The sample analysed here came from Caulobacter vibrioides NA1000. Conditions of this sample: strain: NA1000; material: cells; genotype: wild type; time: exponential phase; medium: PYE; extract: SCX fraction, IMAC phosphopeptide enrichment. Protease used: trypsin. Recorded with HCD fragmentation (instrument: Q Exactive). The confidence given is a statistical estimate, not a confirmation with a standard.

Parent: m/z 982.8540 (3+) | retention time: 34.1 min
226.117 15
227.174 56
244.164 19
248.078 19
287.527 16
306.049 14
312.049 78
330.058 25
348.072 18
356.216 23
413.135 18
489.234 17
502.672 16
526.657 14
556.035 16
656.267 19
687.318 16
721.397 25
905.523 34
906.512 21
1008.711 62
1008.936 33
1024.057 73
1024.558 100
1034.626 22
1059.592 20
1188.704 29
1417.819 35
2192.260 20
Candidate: LIEAGTDEAPLYDAAIDGLLAIHAAPTPK
ID confidence: fairly high
Other contenders: n/a
Chemical formula: C133H212N32O43 | Mass error: +0.5 ppm | Intensity explained: 45% | Source protein: N-acetylmuramate/N-acetylglucosamine kinase (amgK, Q9A2M2) | Protein positions: 129-157 | Observed mass: 2945.540 Da | Order not fixed by the main ion series: A4-E8, P10-D17, G18-L20, A21-I22, H23-T27, P28-K29
Peak labels: 244.164 = y2, 721.397 = y7, 905.523 = y9, 1188.704 = y12, 1024.057 = y20++, 1059.592 = y21++, 227.174 = b2, 356.216 = b3, 489.234 = PLYD internal, 1024.558 = y20++ isotope